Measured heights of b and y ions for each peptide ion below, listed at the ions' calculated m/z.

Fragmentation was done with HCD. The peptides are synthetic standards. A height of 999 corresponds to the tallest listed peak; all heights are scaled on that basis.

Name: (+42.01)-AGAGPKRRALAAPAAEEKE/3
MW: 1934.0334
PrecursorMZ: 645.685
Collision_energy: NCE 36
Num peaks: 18
148.060 60 y1
171.076 70 b2
242.114 50 b3
276.155 290 y2
299.135 20 b4
387.187 70 y7(2+)
405.198 70 y3
418.746 30 b8(2+)
510.807 20 b10(2+)
546.325 40 b11(2+)
581.844 190 b12(2+)
630.370 40 b13(2+)
665.889 320 b14(2+)
701.407 450 b15(2+)
765.929 999 b16(2+)
773.368 20 y7
830.450 799 b17(2+)
894.497 40 b18(2+)

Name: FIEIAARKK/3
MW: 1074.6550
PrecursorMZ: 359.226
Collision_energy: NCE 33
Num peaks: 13
147.113 120 y1
251.677 10 y4(2+)
261.160 50 b2
275.208 90 y2
287.195 120 y5(2+)
343.737 100 y6(2+)
408.259 70 y7(2+)
431.309 60 y3
464.801 30 y8(2+)
502.346 260 y4
573.383 999 y5
686.467 320 y6
815.510 150 y7

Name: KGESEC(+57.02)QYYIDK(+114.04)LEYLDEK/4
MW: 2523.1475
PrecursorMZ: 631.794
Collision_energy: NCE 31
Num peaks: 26
147.113 350 y1
276.155 559 y2
315.166 130 b3
334.169 80 y5(2+)
346.139 80 b6(2+)
391.182 509 y3
402.198 100 b4
410.169 100 b7(2+)
491.700 80 b8(2+)
504.266 579 y4
531.241 659 b5
576.301 130 y8(2+)
633.814 310 y9(2+)
667.330 999 y5
690.356 450 y10(2+)
771.888 619 y11(2+)
796.372 899 y6
819.330 999 b7
853.420 270 y12(2+)
909.456 609 y7
982.393 450 b8
1145.457 190 b9
1151.594 130 y8
1258.541 100 b10
1266.621 380 y9
1379.705 80 y10